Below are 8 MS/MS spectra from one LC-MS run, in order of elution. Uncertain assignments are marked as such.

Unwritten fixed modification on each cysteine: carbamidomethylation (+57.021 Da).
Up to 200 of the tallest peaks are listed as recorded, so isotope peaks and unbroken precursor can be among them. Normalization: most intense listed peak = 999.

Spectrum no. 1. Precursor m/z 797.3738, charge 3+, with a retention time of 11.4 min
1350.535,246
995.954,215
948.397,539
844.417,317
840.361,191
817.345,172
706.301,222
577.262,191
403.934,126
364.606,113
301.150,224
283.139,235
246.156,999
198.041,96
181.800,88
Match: ATQVGEKPTKDESANQEESDAR (0.90)
Modifications: none
Calculated monoisotopic mass: 2389.0993 Da
Share of listed intensity explained: 77%
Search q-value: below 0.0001
Neutral mass: 2389.100 Da
Residues whose order the peaks leave open: A1-Q3, G5-K10, D11-A14, N15-Q16, E18-D20, A21-R22
Matched peaks: 246.156 y2, 283.139 b3-H2O, 301.150 b3, 577.262 y5, 706.301 y6, 817.345 y7-NH3, 948.397 y8, 995.954 y18++, 1350.535 y12

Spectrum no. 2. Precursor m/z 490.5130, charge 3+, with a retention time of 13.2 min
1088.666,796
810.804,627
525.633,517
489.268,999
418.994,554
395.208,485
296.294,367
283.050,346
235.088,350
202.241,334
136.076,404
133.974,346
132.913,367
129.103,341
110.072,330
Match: M(ox)DCHECPEGYR (0.55) or none of these (0.45)
Neutral mass: 1468.517 Da
Matched peaks: 110.072 imm. H, 136.076 imm. Y, 395.208 y3

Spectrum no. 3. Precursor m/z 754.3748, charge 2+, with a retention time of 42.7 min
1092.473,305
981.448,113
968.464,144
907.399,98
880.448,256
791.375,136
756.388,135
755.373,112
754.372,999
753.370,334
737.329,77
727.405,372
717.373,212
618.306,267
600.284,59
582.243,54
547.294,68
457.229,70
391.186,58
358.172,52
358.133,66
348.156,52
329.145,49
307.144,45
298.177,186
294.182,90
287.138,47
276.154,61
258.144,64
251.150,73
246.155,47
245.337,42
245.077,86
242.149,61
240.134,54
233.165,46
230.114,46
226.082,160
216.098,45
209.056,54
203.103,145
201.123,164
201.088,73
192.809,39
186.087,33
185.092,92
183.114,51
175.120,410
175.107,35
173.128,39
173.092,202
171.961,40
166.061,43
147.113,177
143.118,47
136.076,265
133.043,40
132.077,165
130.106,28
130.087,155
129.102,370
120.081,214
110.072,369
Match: unassigned
Neutral mass: 1506.735 Da

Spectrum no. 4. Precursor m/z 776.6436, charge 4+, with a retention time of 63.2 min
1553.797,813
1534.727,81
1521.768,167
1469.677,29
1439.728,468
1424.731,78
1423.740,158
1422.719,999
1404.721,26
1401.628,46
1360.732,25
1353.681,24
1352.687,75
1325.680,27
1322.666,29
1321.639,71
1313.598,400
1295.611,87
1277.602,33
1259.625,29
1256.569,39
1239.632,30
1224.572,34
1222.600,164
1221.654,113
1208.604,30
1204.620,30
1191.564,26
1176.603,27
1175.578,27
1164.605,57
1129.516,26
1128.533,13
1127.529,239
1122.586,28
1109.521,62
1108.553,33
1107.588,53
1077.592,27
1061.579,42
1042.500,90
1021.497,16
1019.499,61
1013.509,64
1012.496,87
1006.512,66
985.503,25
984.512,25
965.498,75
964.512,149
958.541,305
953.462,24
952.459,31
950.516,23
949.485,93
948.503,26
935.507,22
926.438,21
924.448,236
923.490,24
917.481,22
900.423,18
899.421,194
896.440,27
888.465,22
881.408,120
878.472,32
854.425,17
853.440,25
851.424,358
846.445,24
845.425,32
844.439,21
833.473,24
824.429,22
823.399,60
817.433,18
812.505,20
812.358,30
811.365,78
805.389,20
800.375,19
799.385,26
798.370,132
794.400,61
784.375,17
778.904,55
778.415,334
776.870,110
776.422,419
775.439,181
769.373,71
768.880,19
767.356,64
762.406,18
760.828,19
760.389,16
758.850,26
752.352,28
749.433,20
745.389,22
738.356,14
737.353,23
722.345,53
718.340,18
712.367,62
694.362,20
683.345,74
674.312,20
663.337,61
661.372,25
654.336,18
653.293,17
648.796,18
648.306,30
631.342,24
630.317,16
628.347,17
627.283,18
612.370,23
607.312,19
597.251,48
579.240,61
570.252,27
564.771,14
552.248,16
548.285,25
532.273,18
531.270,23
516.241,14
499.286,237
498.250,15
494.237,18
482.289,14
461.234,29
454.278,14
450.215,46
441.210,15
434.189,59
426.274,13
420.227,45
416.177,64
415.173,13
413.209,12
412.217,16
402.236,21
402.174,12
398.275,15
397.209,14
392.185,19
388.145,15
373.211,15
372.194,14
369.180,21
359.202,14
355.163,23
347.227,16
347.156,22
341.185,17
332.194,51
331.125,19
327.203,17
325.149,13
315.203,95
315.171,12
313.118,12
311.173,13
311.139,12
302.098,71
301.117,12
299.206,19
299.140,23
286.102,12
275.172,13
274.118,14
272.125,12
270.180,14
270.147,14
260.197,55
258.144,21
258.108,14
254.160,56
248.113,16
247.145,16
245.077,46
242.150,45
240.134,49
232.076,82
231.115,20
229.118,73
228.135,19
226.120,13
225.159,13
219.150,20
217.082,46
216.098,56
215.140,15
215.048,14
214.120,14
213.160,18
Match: RPSLNDDTLDEGVGLVPSSTTAEHIPSPAK (0.99)
Modifications: none
Calculated monoisotopic mass: 3102.5469 Da
Share of listed intensity explained: 32%
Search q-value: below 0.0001
Neutral mass: 3102.545 Da
Residues whose order the peaks leave open: R1-P2, S3-L4, N5-D6, S18-A22, P28-K30
Matched peaks: 214.120 int GVG, 254.160 b2, 270.180 int VGL, 272.125 int PSS, 302.098 int DEG, 315.203 y3, 327.203 int GVGL, 402.236 y4, 412.217 int PSLN, 441.210 b8-H2O++, 450.215 b8++, 454.278 b4, 498.250 b9-NH3++, 499.286 y5, 612.370 y6, 648.796 b12-NH3++, 654.336 y13-H2O++, 663.337 y13++, 683.345 b6, 749.433 y7, 798.370 b7, 846.445 y17++, 878.472 y8, 881.408 b8-H2O, 899.421 b8, 900.423 b8 iso1, 924.448 b18-H2O++, 984.512 a9, 1012.496 b9, 1109.521 b10-H2O, 1127.529 b10, 1128.533 b10 iso1, 1256.569 b11, 1259.625 y25-H2O++, 1313.598 b12, 1325.680 y13, 1404.721 y14-H2O, 1422.719 y14, 1469.677 b14, 1521.768 y15

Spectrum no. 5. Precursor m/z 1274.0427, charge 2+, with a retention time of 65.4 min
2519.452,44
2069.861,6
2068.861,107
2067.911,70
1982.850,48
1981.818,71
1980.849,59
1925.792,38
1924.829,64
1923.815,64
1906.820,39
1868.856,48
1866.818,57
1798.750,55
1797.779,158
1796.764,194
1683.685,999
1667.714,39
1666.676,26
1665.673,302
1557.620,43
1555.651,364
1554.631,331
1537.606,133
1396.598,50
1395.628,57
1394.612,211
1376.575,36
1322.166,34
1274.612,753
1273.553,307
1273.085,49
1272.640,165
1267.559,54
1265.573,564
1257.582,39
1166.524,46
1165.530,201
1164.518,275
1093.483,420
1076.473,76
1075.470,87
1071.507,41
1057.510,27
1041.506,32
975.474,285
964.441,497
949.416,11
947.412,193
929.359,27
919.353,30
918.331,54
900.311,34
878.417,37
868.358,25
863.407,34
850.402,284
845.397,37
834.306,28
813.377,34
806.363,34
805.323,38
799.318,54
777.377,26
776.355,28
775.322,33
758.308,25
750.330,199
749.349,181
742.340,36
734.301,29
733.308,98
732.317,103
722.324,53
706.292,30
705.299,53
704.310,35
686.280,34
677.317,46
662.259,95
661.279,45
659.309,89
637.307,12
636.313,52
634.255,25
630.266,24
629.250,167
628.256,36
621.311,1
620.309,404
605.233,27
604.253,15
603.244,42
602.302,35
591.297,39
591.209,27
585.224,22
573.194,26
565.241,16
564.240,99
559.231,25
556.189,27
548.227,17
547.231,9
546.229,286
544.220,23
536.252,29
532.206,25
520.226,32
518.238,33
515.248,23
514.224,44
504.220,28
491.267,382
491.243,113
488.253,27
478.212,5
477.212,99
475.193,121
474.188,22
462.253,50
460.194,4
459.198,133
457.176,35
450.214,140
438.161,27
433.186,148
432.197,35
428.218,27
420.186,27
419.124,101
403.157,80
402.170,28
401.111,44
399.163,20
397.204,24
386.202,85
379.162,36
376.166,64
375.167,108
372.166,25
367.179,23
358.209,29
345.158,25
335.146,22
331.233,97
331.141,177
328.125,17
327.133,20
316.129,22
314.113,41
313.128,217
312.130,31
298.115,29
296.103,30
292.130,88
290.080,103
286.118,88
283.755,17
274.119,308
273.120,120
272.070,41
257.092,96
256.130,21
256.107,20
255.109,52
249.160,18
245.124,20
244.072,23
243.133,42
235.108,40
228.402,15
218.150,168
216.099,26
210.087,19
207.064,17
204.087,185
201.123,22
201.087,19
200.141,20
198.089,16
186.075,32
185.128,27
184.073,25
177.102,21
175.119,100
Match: unidentified
Neutral mass: 2546.071 Da
A peptide near this m/z would explain some peaks: WSGFSGGAIECETAENTEECIAK, charge 2, m/z 1273.54; its peaks: 218.150 y2, 274.119 b2, 331.141 b3, 331.233 y3, 478.212 b4, 491.267 y4, 565.241 b5, 620.309 y5, 749.349 y6, 850.402 y7, 863.407 b9, 964.441 y8, 1093.483 y9, 1164.518 y10, 1265.573 y11, 1394.612 y12, 1554.631 y13, 1683.685 y14, 1796.764 y15, 1924.829 y17

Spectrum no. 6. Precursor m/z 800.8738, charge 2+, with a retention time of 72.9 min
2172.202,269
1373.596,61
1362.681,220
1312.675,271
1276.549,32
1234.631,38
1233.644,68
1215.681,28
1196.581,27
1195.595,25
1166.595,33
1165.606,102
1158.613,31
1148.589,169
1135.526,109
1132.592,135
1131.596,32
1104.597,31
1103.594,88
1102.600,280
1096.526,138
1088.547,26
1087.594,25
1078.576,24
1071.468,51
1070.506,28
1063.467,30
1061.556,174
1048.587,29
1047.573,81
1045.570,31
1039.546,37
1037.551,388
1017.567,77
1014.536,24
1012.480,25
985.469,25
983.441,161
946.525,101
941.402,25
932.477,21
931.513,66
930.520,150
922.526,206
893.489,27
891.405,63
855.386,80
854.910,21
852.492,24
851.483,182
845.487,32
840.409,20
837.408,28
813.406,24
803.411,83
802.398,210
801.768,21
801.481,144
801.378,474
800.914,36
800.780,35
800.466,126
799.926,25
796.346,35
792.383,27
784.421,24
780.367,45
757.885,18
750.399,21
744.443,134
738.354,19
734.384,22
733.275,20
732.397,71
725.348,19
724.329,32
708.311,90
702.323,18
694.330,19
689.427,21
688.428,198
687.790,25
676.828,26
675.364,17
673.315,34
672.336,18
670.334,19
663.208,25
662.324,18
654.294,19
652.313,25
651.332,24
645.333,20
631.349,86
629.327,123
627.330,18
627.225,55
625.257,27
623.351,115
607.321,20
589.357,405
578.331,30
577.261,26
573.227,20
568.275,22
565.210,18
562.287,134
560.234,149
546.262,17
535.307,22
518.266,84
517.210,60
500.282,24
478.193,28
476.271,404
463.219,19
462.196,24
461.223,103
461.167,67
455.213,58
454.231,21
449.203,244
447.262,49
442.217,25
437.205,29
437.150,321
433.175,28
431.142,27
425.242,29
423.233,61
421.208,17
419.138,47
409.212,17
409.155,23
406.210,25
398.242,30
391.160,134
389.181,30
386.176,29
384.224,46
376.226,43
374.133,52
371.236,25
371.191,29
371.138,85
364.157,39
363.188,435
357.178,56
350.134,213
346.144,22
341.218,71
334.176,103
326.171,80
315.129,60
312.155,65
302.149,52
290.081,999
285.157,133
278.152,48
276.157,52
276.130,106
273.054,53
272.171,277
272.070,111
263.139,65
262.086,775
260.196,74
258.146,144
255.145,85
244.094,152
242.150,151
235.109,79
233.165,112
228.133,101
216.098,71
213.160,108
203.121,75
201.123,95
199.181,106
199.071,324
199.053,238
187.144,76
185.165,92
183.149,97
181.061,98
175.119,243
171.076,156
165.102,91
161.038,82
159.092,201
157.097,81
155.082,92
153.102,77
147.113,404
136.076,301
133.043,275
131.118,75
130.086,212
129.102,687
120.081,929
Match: unassigned
Neutral mass: 1599.733 Da
A peptide near this m/z would explain some peaks: CEFQDAYVLLSEK, charge 2, m/z 801.38; its peaks: 147.113 y1, 276.157 y2, 290.081 b2, 363.188 y3, 437.150 b3, 476.271 y4, 565.210 b4, 589.357 y5, 688.428 y6, 851.483 y7, 922.526 y8, 1037.551 y9, 1165.606 y10, 1312.675 y11

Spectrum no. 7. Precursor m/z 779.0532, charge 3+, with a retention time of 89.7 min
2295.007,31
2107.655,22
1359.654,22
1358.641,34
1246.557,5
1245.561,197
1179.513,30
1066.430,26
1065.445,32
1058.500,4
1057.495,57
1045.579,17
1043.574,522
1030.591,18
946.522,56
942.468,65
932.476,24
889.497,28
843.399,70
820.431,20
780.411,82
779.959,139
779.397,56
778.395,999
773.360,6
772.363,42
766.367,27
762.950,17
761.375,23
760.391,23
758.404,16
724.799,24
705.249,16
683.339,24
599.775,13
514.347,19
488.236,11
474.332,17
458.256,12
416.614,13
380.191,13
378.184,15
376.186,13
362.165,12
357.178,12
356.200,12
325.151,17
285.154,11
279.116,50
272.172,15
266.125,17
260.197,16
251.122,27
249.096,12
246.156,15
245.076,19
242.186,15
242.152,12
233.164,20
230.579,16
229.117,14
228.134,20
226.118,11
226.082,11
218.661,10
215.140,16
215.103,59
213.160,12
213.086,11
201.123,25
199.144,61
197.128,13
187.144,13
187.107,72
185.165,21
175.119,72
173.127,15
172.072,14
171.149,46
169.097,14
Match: DVFCCNVGNLLPGSQAELTLK (0.90)
Modifications: only the fixed ones
Calculated monoisotopic mass: 2334.1348 Da
Share of listed intensity explained: 21%
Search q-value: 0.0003
Neutral mass: 2334.138 Da
Residues whose order the peaks leave open: D1-V2, F3-L11, S14-E17, L18-T19, L20-K21
Matched peaks: 187.107 a2, 215.103 b2, 242.186 y2-H2O, 260.197 y2, 285.154 int GNL, 474.332 y4, 889.497 y8, 946.522 y9, 1043.574 y10

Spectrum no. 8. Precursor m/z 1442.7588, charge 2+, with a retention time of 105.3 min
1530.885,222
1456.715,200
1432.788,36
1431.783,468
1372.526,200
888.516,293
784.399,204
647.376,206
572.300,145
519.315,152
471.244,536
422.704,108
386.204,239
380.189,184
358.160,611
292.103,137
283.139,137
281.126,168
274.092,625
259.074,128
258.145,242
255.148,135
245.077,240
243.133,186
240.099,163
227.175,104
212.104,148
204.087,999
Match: DELILEGNDIELVSNSAALIQQATTVK (0.90)
Modifications: none
Calculated monoisotopic mass: 2883.5077 Da
Share of listed intensity explained: 35%
Neutral mass: 2883.503 Da
Residues whose order the peaks leave open: D1-E2, L5-V13, S14-L19, I20-Q21, A23-K27
Matched peaks: 245.077 b2, 358.160 b3, 471.244 b4, 519.315 y5, 647.376 y6, 888.516 y8, 1431.783 y14, 1432.788 y14 iso1

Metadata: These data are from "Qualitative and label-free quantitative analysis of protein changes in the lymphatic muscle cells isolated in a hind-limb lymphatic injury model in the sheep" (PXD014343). Derived from Ovis aries. Digestion was done with trypsin. The experiment used Q Exactive as its mass spectrometer.